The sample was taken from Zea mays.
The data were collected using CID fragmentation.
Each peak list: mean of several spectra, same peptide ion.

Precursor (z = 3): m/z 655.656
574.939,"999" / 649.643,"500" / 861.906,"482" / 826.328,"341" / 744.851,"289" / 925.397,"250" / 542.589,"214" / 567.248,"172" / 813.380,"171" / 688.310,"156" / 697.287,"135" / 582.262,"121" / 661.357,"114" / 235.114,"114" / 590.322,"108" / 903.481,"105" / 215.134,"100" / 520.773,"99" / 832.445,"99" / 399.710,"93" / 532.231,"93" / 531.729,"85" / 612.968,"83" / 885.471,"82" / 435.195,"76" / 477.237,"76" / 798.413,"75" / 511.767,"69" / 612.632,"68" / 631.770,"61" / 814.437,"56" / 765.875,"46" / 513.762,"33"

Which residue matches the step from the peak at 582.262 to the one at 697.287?
The peaks are 115.025 apart, matching aspartate (D) with residue mass 115.027.

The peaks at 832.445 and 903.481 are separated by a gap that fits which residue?
A gap of 71.036 fits alanine (A), residue mass 71.037.

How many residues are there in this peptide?
It has 16 residues.

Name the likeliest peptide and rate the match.
* ELPHIIEAHVEDFC(+57.02)QK (very strong)

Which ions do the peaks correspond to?
215.13 -> a2, 235.11 -> internal PH, 435.20 -> y3, 477.24 -> b4, 511.77 -> b9-H2O++, 520.77 -> b9++, 531.73 -> y8++, 532.23 -> y8++ M+1, 542.59 -> y13+++, 567.25 -> y9++, 574.94 -> y14+++, 582.26 -> y4, 590.32 -> b5, 612.63 -> y15+++, 612.97 -> y15+++ M+1, 631.77 -> y10++, 649.64 -> prec-H2O+++, 661.36 -> internal PHIIEA, 688.31 -> y11++, 697.29 -> y5, 744.85 -> y12++, 765.88 -> b13++, 813.38 -> y13++, 814.44 -> b7-H2O, 826.33 -> y6, 832.45 -> b7, 861.91 -> y14++, 885.47 -> b8-H2O, 903.48 -> b8, 925.40 -> y7